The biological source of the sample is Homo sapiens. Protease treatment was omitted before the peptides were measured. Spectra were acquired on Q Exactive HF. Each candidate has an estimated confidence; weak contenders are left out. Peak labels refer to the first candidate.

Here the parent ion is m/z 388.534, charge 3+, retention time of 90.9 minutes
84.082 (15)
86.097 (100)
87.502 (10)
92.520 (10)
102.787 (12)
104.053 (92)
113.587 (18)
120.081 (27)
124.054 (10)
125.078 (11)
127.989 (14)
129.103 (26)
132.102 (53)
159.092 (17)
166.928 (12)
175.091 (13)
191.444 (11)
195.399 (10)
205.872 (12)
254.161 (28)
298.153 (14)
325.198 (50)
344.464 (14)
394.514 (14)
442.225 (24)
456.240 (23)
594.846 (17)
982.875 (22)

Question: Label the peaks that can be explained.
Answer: y1 +L at 132.102; b2 +RP at 254.161; b3 +A at 325.198; b4 +M at 456.240; b7-H2O++ at 442.225; Imm-K-NH3 at 84.082; Imm-L/I at 86.097; Imm-M at 104.053; Imm-W at 159.092

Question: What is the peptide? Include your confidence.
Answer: RPAMWKMML - 95%

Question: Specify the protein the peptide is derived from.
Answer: Protein argonaute-3 (AGO3, Q9H9G7), residues 208 to 216; number of other genes with the same peptide: 1.